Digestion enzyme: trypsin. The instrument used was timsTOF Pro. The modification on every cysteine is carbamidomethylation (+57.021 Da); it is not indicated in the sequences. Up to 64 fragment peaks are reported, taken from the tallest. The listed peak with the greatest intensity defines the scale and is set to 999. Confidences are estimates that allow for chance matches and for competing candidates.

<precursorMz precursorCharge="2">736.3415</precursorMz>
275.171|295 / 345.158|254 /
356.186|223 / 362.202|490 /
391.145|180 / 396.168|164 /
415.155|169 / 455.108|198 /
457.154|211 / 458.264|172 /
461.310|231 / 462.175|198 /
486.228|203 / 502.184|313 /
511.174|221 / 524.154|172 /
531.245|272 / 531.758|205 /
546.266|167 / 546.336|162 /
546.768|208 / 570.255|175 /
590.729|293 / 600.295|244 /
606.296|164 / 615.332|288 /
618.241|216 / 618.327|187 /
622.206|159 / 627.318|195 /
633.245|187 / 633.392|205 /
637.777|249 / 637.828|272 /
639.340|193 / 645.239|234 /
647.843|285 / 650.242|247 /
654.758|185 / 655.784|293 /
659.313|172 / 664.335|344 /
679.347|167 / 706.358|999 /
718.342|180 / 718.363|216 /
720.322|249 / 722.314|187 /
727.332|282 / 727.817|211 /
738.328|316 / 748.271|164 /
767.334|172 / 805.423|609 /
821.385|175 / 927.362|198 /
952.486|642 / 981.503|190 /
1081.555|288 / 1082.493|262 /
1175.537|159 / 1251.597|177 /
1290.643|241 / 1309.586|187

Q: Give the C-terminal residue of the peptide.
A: K, that is, lysine.

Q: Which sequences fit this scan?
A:
1) STDSEFVCAISQK (confidence 99%)

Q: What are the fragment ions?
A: 275.171: y2+, 345.158: int. CAI, 362.202: y3+, 391.145: b4+, 458.264: y4-NH3+, 706.358: y6+, 727.332: parent-H2O++, 805.423: y7+, 952.486: y8+

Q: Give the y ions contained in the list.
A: y2, y3, y6, y7 and y8.

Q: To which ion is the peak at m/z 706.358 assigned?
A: That's y6+ at m/z 706.358, in other words the last 6 residues (CAISQK), charge 1+.

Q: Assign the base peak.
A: Ion: y6+. m/z: 706.358. Corresponds to the last 6 residues (CAISQK), charge 1+.

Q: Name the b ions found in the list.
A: b4.